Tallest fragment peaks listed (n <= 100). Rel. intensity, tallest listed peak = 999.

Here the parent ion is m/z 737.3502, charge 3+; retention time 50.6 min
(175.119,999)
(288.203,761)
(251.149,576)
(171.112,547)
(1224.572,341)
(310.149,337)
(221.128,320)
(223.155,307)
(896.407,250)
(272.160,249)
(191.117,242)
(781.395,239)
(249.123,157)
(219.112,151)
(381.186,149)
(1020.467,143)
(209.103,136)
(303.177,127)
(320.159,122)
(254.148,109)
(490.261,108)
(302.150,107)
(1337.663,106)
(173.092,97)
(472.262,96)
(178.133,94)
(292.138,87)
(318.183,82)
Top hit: VATFAVC[Carbamidomethyl]PEC[Carbamidomethyl]DGTRLTEGAR (prob. 0.90)
Modifications: carbamidomethylation on C7 and carbamidomethylation on C10 | Formula: C91H148N28O32S2 | Theoretical neutral mass: 2209.0256 Da | Mass error: +1.4 ppm | Intensity explained: 40% | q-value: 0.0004 | Residues the ladder does not order: V1-A2, V6-E17, G18-A19
What each peak is:
171.112: b2
175.119: y1
254.148: b3-H2O
272.160: b3
302.150: internal-ATF-H2O
303.177: y3
318.183: internal-FAV
320.159: internal-ATF
490.261: b5
896.407: y16^2
1020.467: y18^2

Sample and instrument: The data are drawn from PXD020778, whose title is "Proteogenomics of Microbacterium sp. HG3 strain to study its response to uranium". The origin of the sample is Microbacterium sp. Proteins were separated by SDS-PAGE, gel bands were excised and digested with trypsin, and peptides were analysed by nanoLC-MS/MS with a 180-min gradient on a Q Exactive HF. Recorded for this sample: strain: HG3. The proteins underwent trypsin digestion. Acquired on Q Exactive HF.